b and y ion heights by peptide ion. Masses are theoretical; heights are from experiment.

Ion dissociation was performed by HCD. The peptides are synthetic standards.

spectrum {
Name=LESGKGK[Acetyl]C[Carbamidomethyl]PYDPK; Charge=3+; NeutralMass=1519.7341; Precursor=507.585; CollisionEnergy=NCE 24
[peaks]
mz:147.113 rel:20 ion:y1
mz:243.134 rel:300 ion:b2
mz:244.166 rel:699 ion:y2
mz:330.166 rel:20 ion:b3
mz:451.724 rel:20 ion:b8++
mz:567.784 rel:30 ion:y9++
mz:581.782 rel:10 ion:b10++
mz:596.295 rel:40 ion:y10++
mz:619.309 rel:60 ion:y5
mz:639.295 rel:200 ion:b11++
mz:639.811 rel:999 ion:y11++
mz:704.332 rel:250 ion:y12++
mz:742.409 rel:30 ion:b7
mz:779.339 rel:20 ion:y6
mz:902.440 rel:60 ion:b8
mz:949.445 rel:10 ion:y7
mz:1006.466 rel:20 ion:y8
}

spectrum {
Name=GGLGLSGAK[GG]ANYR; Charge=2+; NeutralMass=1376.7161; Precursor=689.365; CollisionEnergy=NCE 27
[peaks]
mz:175.119 rel:50 ion:y1
mz:228.134 rel:40 ion:b3
mz:285.156 rel:240 ion:b4
mz:338.182 rel:40 ion:y2
mz:398.240 rel:90 ion:b5
mz:447.233 rel:20 ion:y7++
mz:452.225 rel:70 ion:y3
mz:485.272 rel:60 ion:b6
mz:490.749 rel:110 ion:y8++
mz:523.262 rel:180 ion:y4
mz:542.293 rel:10 ion:b7
mz:547.291 rel:100 ion:y9++
mz:575.802 rel:200 ion:y10++
mz:613.330 rel:20 ion:b8
mz:632.344 rel:180 ion:y11++
mz:660.855 rel:50 ion:y12++
mz:765.400 rel:170 ion:y5
mz:836.437 rel:110 ion:y6
mz:855.468 rel:60 ion:b9
mz:893.459 rel:529 ion:y7
mz:926.505 rel:30 ion:b10
mz:980.491 rel:999 ion:y8
mz:1040.548 rel:20 ion:b11
mz:1093.575 rel:90 ion:y9
mz:1150.596 rel:160 ion:y10
mz:1203.612 rel:20 ion:b12
}

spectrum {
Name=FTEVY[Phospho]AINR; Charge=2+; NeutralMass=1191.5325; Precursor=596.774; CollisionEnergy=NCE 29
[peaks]
mz:175.119 rel:130 ion:y1
mz:249.123 rel:350 ion:b2
mz:289.162 rel:290 ion:y2
mz:378.166 rel:150 ion:b3
mz:402.246 rel:150 ion:y3
mz:408.194 rel:160 ion:y6++
mz:472.716 rel:60 ion:y7++
mz:473.283 rel:300 ion:y4
mz:477.234 rel:40 ion:b4
mz:523.239 rel:170 ion:y8++
mz:716.313 rel:999 ion:y5
mz:720.264 rel:20 ion:b5
mz:815.381 rel:809 ion:y6
mz:944.424 rel:490 ion:y7
mz:1045.471 rel:260 ion:y8
}

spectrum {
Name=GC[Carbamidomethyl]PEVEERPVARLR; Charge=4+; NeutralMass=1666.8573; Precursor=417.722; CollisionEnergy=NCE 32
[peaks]
mz:175.119 rel:70 ion:y1
mz:218.059 rel:180 ion:b2
mz:288.203 rel:20 ion:y2
mz:332.874 rel:80 ion:y8+++
mz:356.235 rel:60 ion:y6++
mz:408.911 rel:180 ion:y10+++
mz:434.285 rel:60 ion:y7++
mz:451.925 rel:150 ion:y11+++
mz:484.276 rel:999 ion:y12+++
mz:498.807 rel:130 ion:y8++
mz:563.328 rel:130 ion:y9++
mz:612.862 rel:410 ion:y10++
mz:677.383 rel:420 ion:y11++
mz:711.462 rel:40 ion:y6
}

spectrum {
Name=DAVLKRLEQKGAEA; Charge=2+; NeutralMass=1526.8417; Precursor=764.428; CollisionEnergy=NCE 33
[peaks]
mz:187.071 rel:699 ion:b2
mz:219.098 rel:80 ion:y2
mz:286.140 rel:899 ion:b3
mz:290.135 rel:30 ion:y3
mz:347.156 rel:30 ion:y4
mz:399.224 rel:80 ion:b4
mz:463.277 rel:20 ion:b8++
mz:475.251 rel:370 ion:y5
mz:501.272 rel:20 ion:y9++
mz:527.319 rel:90 ion:b5
mz:565.320 rel:60 ion:y10++
mz:591.354 rel:819 ion:b10++
mz:603.310 rel:120 ion:y6
mz:619.864 rel:579 ion:b11++
mz:621.862 rel:170 ion:y11++
mz:655.383 rel:999 ion:b12++
mz:671.396 rel:160 ion:y12++
mz:683.420 rel:200 ion:b6
mz:706.915 rel:290 ion:y13++
mz:719.904 rel:879 ion:b13++
mz:732.352 rel:50 ion:y7
mz:796.504 rel:90 ion:b7
mz:845.436 rel:40 ion:y8
mz:925.547 rel:420 ion:b8
mz:1001.537 rel:160 ion:y9
mz:1053.605 rel:300 ion:b9
mz:1129.632 rel:200 ion:y10
mz:1181.700 rel:140 ion:b10
mz:1238.722 rel:40 ion:b11
mz:1242.716 rel:170 ion:y11
mz:1309.759 rel:30 ion:b12
mz:1341.785 rel:20 ion:y12
}

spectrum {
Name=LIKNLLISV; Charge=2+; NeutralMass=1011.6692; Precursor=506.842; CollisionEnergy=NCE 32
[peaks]
mz:118.086 rel:210 ion:y1
mz:205.118 rel:999 ion:y2
mz:227.175 rel:110 ion:b2
mz:318.202 rel:40 ion:y3
mz:348.244 rel:40 ion:b6++
mz:355.270 rel:20 ion:b3
mz:448.302 rel:20 ion:b8++
mz:469.313 rel:270 ion:b4
mz:582.397 rel:490 ion:b5
mz:695.481 rel:470 ion:b6
mz:786.508 rel:160 ion:y7
mz:808.565 rel:170 ion:b7
mz:895.598 rel:30 ion:b8
mz:899.592 rel:20 ion:y8
}

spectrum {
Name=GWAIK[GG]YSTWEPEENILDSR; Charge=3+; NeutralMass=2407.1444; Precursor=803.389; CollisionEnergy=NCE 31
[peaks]
mz:175.119 rel:40 ion:y1
mz:244.108 rel:370 ion:b2
mz:262.151 rel:350 ion:y2
mz:315.145 rel:330 ion:b3
mz:377.178 rel:120 ion:y3
mz:428.229 rel:50 ion:b4
mz:490.262 rel:210 ion:y4
mz:536.767 rel:579 ion:y9++
mz:601.288 rel:20 ion:y10++
mz:603.346 rel:70 ion:y5
mz:670.367 rel:90 ion:b5
mz:717.389 rel:170 ion:y6
mz:833.430 rel:40 ion:b6
mz:846.432 rel:180 ion:y7
mz:920.462 rel:40 ion:b7
mz:975.474 rel:120 ion:y8
mz:990.969 rel:50 ion:y15++
mz:1021.510 rel:40 ion:b8
mz:1047.510 rel:30 ion:y16++
mz:1072.527 rel:999 ion:y9
mz:1083.029 rel:30 ion:y17++
mz:1201.570 rel:130 ion:y10
mz:1207.589 rel:50 ion:b9
mz:1336.632 rel:60 ion:b10
mz:1387.649 rel:40 ion:y11
mz:1488.697 rel:20 ion:y12
mz:1575.729 rel:40 ion:y13
}

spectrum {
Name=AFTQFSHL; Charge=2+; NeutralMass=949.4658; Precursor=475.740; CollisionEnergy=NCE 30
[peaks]
mz:132.102 rel:20 ion:y1
mz:219.113 rel:340 ion:b2
mz:269.161 rel:400 ion:y2
mz:316.164 rel:40 ion:y5++
mz:320.160 rel:50 ion:b3
mz:356.193 rel:300 ion:y3
mz:366.687 rel:70 ion:y6++
mz:410.193 rel:20 ion:b7++
mz:440.222 rel:40 ion:y7++
mz:503.261 rel:509 ion:y4
mz:631.320 rel:250 ion:y5
mz:732.367 rel:999 ion:y6
mz:879.436 rel:60 ion:y7
}

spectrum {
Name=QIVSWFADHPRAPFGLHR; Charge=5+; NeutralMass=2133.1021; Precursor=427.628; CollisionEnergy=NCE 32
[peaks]
mz:156.593 rel:30 ion:y2++
mz:175.119 rel:250 ion:y1
mz:242.150 rel:80 ion:b2
mz:312.178 rel:70 ion:y2
mz:341.218 rel:20 ion:b3
mz:350.870 rel:10 ion:y9+++
mz:363.706 rel:20 ion:y6++
mz:396.556 rel:180 ion:y10+++
mz:425.262 rel:10 ion:y3
mz:434.899 rel:80 ion:y11+++
mz:458.578 rel:130 ion:y12+++
mz:477.275 rel:40 ion:y8++
mz:482.283 rel:120 ion:y4
mz:507.600 rel:120 ion:y13+++
mz:525.801 rel:999 ion:y9++
mz:594.331 rel:380 ion:y10++
mz:629.352 rel:50 ion:y5
mz:651.844 rel:170 ion:y11++
mz:687.363 rel:180 ion:y12++
mz:726.405 rel:70 ion:y6
mz:760.897 rel:120 ion:y13++
mz:761.398 rel:120 ion:b6
mz:797.442 rel:60 ion:y7
}

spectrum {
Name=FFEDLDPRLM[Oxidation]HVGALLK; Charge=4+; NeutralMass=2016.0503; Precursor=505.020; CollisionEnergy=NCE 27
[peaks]
mz:147.113 rel:40 ion:y1
mz:260.197 rel:10 ion:y2
mz:295.144 rel:80 ion:b2
mz:417.585 rel:999 ion:y11+++
mz:424.187 rel:30 ion:b3
mz:493.622 rel:10 ion:y13+++
mz:501.340 rel:110 ion:y5
mz:531.964 rel:30 ion:y14+++
mz:539.214 rel:30 ion:b4
mz:574.978 rel:50 ion:y15+++
mz:600.408 rel:30 ion:y6
mz:624.001 rel:50 ion:y16+++
mz:625.874 rel:270 ion:y11++
mz:652.298 rel:10 ion:b5
mz:683.387 rel:30 ion:y12++
mz:739.929 rel:30 ion:y13++
mz:767.325 rel:100 ion:b6
mz:797.443 rel:70 ion:y14++
mz:861.964 rel:20 ion:y15++
}

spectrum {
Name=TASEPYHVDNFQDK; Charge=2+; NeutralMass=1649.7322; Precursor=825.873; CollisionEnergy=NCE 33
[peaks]
mz:147.113 rel:280 ion:y1
mz:173.092 rel:649 ion:b2
mz:260.124 rel:330 ion:b3
mz:262.140 rel:500 ion:y2
mz:389.167 rel:110 ion:b4
mz:390.198 rel:130 ion:y3
mz:486.219 rel:20 ion:b5
mz:501.736 rel:450 ion:y8++
mz:537.267 rel:120 ion:y4
mz:583.267 rel:110 ion:y9++
mz:631.278 rel:60 ion:b11++
mz:631.794 rel:999 ion:y10++
mz:649.283 rel:30 ion:b6
mz:651.310 rel:370 ion:y5
mz:696.315 rel:60 ion:y11++
mz:739.831 rel:270 ion:y12++
mz:766.337 rel:519 ion:y6
mz:775.350 rel:110 ion:y13++
mz:786.342 rel:180 ion:b7
mz:865.405 rel:509 ion:y7
mz:885.410 rel:120 ion:b8
mz:1000.437 rel:100 ion:b9
mz:1002.464 rel:579 ion:y8
mz:1114.480 rel:110 ion:b10
mz:1165.527 rel:160 ion:y9
mz:1261.548 rel:110 ion:b11
mz:1262.580 rel:849 ion:y10
mz:1389.607 rel:90 ion:b12
mz:1391.623 rel:30 ion:y11
mz:1478.655 rel:100 ion:y12
mz:1504.634 rel:70 ion:b13
}